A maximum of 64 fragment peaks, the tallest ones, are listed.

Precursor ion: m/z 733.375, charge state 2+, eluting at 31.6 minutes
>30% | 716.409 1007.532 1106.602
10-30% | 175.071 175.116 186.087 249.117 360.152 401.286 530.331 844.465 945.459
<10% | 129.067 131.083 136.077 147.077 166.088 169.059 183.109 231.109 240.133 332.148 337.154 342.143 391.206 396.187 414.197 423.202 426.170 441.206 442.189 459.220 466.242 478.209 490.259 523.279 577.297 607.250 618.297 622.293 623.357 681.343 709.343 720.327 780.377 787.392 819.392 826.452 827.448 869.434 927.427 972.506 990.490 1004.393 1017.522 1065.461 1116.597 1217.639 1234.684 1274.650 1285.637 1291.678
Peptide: SSGQVYQWEILR (high, 99%)
Modified residues: none; Elemental formula: C66H100N18O20; Share of listed intensity explained: 74%; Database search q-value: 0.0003; Protein match: leucine--tRNA ligase (LOC101506554, A0A1S2YLZ5); Observed mass: 1464.735 Da
Identified fragments: 136.077 [immonium Y], 147.077 [a2], 175.071 [b2], 175.116 [y1], 186.087 [internal-GQ], 342.143 [b4-H2O], 360.152 [b4], 401.286 [y3], 441.206 [b5-H2O], 442.189 [b5-NH3], 459.220 [b5], 478.209 [internal-YQW], 530.331 [y4], 607.250 [internal-YQWE], 622.293 [b6], 681.343 [y11-NH3(2+)], 716.409 [y5], 826.452 [y6-H2O], 827.448 [y6-NH3], 844.465 [y6], 990.490 [y7-NH3], 1007.532 [y7], 1065.461 [b9], 1106.602 [y8], 1217.639 [y9-NH3], 1274.650 [y10-NH3], 1291.678 [y10]

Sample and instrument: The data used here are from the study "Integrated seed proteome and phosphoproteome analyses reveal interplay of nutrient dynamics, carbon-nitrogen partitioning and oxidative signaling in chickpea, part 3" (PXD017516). The biological material was derived from Cicer arietinum. The proteins were cleaved with trypsin. For these measurements the instrument was TripleTOF 6600.